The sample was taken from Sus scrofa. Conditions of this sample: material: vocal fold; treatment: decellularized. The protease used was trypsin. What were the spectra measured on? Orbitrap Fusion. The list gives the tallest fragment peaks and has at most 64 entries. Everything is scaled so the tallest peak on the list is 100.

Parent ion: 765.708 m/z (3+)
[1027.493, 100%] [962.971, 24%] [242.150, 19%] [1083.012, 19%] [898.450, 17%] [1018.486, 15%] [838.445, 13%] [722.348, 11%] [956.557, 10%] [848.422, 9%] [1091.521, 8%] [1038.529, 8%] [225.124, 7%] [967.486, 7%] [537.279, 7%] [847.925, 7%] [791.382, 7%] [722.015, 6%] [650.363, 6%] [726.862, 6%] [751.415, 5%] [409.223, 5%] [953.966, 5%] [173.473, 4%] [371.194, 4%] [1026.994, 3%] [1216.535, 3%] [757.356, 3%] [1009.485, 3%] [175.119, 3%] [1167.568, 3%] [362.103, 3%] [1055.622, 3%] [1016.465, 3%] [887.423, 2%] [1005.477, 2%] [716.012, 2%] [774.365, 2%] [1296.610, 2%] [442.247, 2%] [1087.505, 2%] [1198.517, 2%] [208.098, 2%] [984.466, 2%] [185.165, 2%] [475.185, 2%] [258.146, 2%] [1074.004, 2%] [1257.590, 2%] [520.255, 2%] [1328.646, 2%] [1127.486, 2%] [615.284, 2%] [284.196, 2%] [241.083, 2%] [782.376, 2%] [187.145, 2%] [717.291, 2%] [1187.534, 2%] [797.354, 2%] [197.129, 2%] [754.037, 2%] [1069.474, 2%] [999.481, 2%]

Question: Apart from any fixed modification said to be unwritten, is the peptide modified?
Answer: Yes. To be listed: deamidation on Q7.

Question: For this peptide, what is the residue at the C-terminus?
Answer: R (arginine).

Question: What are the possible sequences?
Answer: LQEETLQ[+0.9840]REEAESTLQSFR
Posterior probability: 0.99

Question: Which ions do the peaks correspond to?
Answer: [(1027.493, "y17++"), (962.971, "y16++"), (242.150, "b2"), (1083.012, "y18-NH3++"), (898.450, "y15++"), (1018.486, "y17-H2O++"), (838.445, "y7"), (848.422, "y14++ M+1"), (1091.521, "y18++"), (1038.529, "y9"), (225.124, "b2-NH3"), (967.486, "y8"), (537.279, "y4"), (847.925, "y14++"), (791.382, "y13++"), (650.363, "y5"), (726.862, "y12++"), (751.415, "y6"), (409.223, "y3"), (953.966, "y16-H2O++"), (371.194, "b3"), (175.119, "y1"), (1167.568, "y10"), (1296.610, "y11"), (1257.590, "b10"), (520.255, "y4-NH3"), (1328.646, "b11"), (782.376, "y13-H2O++")]

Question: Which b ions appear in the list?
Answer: b2, b3, b10 and b11.

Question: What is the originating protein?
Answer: Vimentin (VIM, P02543), residues 189 to 207 (not unique: other genes encoding it, 7).

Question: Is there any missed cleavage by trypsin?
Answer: After R8; 1 in total.